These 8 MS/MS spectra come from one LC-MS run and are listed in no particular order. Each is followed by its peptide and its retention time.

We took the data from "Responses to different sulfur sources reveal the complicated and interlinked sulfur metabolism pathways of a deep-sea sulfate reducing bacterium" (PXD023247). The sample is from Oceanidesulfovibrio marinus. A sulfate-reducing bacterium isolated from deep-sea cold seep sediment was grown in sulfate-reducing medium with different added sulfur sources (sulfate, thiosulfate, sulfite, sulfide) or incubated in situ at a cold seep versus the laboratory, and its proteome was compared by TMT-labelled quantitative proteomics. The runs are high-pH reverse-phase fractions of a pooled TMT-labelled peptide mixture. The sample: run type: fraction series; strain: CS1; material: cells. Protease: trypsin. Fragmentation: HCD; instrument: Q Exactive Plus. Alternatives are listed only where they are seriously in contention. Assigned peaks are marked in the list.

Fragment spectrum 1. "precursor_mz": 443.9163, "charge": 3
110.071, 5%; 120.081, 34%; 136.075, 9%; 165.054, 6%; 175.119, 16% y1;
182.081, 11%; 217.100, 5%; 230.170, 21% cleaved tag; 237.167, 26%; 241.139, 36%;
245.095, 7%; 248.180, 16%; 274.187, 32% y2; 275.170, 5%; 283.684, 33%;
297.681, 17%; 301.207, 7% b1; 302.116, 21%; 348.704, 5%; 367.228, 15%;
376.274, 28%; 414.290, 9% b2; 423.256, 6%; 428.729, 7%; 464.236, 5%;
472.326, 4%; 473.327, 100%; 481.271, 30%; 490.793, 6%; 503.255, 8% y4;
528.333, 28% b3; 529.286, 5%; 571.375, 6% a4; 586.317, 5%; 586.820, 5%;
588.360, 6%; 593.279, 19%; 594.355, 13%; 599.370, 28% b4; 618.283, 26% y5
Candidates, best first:
1. (+229.16)-ALNAIDNDVR, firm
Elution time: 26.7 minutes

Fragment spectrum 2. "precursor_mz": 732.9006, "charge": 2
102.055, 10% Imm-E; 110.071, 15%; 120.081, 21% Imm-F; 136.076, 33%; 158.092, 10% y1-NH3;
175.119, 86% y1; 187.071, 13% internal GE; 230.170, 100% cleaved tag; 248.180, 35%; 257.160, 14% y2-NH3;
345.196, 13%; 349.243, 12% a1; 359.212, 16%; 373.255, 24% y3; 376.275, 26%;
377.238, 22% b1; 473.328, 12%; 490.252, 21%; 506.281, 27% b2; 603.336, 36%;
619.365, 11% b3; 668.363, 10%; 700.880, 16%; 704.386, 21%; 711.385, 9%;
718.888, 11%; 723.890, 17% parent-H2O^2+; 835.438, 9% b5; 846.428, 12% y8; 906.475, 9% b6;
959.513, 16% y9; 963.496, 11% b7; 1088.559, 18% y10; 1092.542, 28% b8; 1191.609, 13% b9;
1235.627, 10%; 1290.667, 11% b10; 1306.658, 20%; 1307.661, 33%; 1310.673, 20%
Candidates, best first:
1. (+229.16)-FELDTAGEVVR, firm
Elution time: 38.2 minutes

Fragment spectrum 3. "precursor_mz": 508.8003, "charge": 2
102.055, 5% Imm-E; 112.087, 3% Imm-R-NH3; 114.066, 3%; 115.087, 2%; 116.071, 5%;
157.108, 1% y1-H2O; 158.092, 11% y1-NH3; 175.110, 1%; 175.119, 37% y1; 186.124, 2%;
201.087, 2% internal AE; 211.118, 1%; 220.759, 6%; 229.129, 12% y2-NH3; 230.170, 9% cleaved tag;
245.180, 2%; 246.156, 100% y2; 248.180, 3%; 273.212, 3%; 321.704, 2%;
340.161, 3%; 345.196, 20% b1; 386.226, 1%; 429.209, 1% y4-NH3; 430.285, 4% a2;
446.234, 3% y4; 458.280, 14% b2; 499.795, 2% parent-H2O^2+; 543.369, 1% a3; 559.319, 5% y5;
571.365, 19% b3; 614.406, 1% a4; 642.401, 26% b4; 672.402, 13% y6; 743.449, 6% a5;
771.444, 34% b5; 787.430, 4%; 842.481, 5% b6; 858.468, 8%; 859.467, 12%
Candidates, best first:
1. (+229.16)-DILAEAR, firm
Elution time: 25.9 minutes

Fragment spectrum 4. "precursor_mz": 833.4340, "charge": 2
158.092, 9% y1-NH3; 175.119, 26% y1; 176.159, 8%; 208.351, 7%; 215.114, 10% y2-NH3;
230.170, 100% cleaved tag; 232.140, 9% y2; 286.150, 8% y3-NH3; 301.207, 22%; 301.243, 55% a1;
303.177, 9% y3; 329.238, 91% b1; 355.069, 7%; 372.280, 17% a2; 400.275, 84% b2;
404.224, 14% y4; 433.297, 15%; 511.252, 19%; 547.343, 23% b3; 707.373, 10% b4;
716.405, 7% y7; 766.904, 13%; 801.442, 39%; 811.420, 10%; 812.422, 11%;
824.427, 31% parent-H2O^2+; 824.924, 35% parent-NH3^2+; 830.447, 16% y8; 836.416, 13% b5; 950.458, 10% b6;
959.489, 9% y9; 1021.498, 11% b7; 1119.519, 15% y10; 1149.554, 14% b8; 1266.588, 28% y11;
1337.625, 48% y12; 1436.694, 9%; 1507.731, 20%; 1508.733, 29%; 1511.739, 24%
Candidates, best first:
1. (+229.16)-VAFC(+57.02)ENAQLTAGR, firm
Elution time: 30.4 minutes

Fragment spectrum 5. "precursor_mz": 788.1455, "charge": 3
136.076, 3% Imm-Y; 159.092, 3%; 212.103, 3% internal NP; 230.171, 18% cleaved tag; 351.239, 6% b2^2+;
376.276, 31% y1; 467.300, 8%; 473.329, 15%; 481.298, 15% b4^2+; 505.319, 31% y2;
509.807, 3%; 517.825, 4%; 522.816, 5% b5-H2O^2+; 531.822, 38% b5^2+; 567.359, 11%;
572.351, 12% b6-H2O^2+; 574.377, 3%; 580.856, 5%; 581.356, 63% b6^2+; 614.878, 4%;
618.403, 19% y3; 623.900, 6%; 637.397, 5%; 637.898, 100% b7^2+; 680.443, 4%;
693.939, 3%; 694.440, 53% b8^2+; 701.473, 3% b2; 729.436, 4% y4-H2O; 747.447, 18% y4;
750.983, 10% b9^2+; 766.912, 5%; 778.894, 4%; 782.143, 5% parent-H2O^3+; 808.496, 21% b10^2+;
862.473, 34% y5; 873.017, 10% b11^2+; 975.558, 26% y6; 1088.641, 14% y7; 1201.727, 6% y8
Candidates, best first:
1. (+229.16)-K(+229.16)NPYTVLLLDEIEK(+229.16), firm
Elution time: 52.5 minutes

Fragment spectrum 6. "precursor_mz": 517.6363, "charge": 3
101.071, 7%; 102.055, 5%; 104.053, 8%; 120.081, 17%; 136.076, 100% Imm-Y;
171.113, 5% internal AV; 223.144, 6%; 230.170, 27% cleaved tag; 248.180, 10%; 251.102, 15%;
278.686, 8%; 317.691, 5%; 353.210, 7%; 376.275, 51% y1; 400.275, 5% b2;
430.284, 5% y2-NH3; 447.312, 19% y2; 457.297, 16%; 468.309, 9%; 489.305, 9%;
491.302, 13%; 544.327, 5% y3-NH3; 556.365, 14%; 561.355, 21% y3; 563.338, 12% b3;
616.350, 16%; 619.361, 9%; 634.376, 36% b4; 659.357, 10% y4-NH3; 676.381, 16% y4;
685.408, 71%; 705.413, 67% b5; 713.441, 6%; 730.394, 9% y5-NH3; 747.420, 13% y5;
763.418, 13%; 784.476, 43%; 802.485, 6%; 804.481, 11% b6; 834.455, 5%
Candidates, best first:
1. (+229.16)-GLYAAVADNAK(+229.16), firm
Elution time: 33.0 minutes

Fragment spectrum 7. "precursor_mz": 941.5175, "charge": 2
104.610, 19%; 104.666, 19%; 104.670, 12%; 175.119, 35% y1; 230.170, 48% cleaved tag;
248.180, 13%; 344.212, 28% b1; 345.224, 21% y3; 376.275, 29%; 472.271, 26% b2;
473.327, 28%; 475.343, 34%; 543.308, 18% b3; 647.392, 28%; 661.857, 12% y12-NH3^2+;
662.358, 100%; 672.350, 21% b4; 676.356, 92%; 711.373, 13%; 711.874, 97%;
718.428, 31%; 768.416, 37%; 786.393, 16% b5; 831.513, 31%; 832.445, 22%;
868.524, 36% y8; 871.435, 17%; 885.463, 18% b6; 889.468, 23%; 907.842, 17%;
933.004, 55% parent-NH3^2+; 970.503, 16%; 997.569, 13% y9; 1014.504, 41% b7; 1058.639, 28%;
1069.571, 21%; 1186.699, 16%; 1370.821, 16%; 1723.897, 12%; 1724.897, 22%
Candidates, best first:
1. (+229.16)-NQAENVEPLLAEVAR, firm
Elution time: 43.6 minutes

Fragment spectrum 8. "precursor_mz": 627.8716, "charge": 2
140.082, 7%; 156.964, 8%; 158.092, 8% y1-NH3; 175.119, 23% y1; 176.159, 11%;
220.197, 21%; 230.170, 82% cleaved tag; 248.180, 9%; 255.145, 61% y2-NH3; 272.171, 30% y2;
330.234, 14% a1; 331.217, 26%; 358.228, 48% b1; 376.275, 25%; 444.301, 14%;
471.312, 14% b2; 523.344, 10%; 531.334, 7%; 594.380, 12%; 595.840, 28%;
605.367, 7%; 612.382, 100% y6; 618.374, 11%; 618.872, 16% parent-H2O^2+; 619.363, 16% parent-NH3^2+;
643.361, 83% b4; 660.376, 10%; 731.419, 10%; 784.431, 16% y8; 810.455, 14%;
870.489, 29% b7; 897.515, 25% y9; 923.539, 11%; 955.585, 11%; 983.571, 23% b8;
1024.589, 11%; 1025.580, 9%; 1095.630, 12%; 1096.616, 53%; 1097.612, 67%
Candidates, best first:
1. (+229.16)-QLGDIGGIPR, firm
Elution time: 32.4 minutes